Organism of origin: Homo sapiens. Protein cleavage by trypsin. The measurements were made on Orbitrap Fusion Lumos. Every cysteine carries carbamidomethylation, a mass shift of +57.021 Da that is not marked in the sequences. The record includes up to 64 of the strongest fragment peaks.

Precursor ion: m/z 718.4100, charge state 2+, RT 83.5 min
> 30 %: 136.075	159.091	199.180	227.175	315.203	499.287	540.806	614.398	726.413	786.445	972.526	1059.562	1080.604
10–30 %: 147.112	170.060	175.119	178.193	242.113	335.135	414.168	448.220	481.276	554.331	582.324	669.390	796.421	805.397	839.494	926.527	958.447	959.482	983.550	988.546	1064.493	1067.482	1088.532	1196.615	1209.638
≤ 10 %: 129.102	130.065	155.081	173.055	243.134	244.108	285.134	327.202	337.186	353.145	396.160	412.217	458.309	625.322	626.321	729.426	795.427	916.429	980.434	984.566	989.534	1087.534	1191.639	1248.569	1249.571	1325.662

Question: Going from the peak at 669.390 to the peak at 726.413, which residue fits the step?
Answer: The gap is 57.023, which matches glycine (G), residue mass 57.021.

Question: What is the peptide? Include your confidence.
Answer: LLEPGSLGGIPSPAK
P(correct): 0.99
Next best: none

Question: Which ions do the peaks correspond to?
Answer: y1-H2O = 129.102; y1 = 147.112; internal-PG = 155.081; a2 = 199.180; b2 = 227.175; internal-PGS = 242.113; internal-LE = 243.134; y3 = 315.203; internal-PGSLG = 412.217; y5-H2O = 481.276; y5 = 499.287; y12 2+ = 540.806; y7 = 669.390; y8 = 726.413; y9 = 839.494; y10 = 926.527; y11 = 983.550; y12 = 1080.604; y13-H2O = 1191.639; y13 = 1209.638

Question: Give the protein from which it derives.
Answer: Mitochondrial import inner membrane translocase subunit Tim22 (TIMM22, Q9Y584), residues 41 to 55.